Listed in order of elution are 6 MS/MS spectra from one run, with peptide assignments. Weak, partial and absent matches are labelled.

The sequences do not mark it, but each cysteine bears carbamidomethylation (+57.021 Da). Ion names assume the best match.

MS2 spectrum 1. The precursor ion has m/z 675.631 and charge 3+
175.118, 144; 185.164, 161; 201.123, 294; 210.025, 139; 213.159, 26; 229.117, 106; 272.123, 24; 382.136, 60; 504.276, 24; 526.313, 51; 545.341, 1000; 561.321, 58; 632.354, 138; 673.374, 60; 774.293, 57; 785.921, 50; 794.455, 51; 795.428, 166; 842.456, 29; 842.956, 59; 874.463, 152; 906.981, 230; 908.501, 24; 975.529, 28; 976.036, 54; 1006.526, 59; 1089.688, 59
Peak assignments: {"y1 +R": 175.118, "y4 +HLT": 526.313, "y5 +F": 673.374, "y8 +GFE": 1006.526, "b3 +DEH": 382.136}
Candidate: DEHYSVDDGGFEFHLTR selected as M+1 - 90%
Bonds covered: 5 of 16

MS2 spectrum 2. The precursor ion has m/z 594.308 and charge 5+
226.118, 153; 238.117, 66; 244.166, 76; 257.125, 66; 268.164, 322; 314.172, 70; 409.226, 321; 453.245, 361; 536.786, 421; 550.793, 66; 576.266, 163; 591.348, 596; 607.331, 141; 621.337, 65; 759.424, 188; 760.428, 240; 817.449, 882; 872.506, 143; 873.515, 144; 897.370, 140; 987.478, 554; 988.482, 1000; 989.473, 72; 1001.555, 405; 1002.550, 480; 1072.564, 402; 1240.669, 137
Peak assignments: {"y5": 591.348, "y7 +PE": 817.449, "y7(2+)": 409.226, "y10 +PSA": 1072.564, "y10(2+)": 536.786, "y12 +PA": 1240.669, "b3 +ANA": 257.125, "b5 +PV": 453.245, "b7 +PA": 621.337, "internal PQ": 226.118, "internal APV": 268.164}
Candidate: ANAPVPAAAEEPQAAAPVAPAPSAPEPSLFK selected as M+1 - 35% or ANAPVPAAAEEPQ(+0.98)AAAPVAPAPSAPEPSLFK - 25%

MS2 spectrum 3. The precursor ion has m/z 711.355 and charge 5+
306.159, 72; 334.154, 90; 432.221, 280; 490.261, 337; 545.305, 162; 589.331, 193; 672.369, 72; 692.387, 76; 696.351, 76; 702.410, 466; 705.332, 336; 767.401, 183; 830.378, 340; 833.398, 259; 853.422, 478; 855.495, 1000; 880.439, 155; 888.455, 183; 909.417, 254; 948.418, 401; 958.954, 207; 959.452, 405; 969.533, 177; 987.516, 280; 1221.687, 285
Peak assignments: {"y4": 432.221, "y5 +L": 545.305, "y6 +C": 705.332, "y7 +Q": 833.398, "y8 +D": 948.418, "b7": 696.351, "b8 +A": 767.401, "b19-H2O(2+)": 959.452, "internal PHA": 306.159}
Candidate: VAEPVAEAAPEPEPQADPHAALLAQVDQCLAEGR selected as M+3 - 60%

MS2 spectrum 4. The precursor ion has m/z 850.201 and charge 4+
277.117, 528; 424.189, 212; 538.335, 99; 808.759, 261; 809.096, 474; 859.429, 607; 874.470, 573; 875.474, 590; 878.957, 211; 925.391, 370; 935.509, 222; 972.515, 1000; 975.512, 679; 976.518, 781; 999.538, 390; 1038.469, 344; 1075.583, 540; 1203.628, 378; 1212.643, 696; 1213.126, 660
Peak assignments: {"y16(2+)": 878.957, "y17(2+) +L": 935.509, "y18(2+) +Q": 999.538, "y22(2+)": 1212.643, "y22(3+)": 808.759, "b9": 859.429, "b10 +L": 972.515, "y22-H2O(2+)": 1203.628, "y22(3+) iso1": 809.096}
Candidate: SEAFKPAGALPDTLQLNALELDAKGDLLHGYK selected as M+2 - 60%

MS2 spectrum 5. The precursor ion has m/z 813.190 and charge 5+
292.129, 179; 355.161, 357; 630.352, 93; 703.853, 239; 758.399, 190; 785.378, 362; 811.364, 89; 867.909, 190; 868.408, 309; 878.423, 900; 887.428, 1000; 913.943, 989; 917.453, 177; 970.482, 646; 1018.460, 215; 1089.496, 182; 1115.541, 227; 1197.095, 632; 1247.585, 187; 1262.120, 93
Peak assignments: {"y5": 630.352, "y9": 1115.541, "y11(2+) +YK": 703.853, "y12(2+) +Y": 785.378, "y13(2+) +W": 878.423, "y14(2+) +A": 913.943, "y15(2+) +I": 970.482, "y19(2+)": 1197.095, "b7": 887.428, "b8 +M": 1018.460, "b9 +A": 1089.496, "b11 +SA": 1247.585, "internal YQ": 292.129, "internal QEP": 355.161}
Candidate: VREMIEEMASAYQEPEQVIAWYYKNDQQLNEVR selected as M+2 - 90%
Bonds covered: 12 of 32

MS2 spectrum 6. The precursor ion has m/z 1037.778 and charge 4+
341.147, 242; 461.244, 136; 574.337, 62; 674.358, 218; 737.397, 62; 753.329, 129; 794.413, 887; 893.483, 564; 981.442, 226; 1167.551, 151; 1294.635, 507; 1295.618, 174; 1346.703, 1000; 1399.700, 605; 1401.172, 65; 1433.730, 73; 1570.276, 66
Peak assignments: {"y4": 461.244, "y5 +I": 574.337, "y6 +Y": 737.397, "y7 +G": 794.413, "y8 +V": 893.483, "y13": 1346.703, "b30(2+)": 1570.276, "internal PGDA": 341.147}
Candidate: SGKRGDIQIQGVGNLLTQM(+15.99)AGCCQPLPGDAIVGYITQGR selected as M+3 - 40% or SGKRGDIQIQGVGN(+0.98)LLTQM(+15.99)AGCCQPLPGDAIVGYITQGR selected as M+2 - 10%

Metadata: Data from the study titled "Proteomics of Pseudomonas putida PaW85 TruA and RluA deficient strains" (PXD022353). Sample origin: Pseudomonas putida KT2440. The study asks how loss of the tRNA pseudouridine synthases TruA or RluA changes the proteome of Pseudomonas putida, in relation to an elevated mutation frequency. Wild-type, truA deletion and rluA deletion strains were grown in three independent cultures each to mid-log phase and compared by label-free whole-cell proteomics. Recorded for this sample: strain: PaW85 (KT2440 isogenic); material: whole cells; genotype: wild type; medium: M9 glucose + casamino acids; time: mid-log phase. The peptides come from proteins digested with trypsin. Instrument = LTQ Orbitrap XL.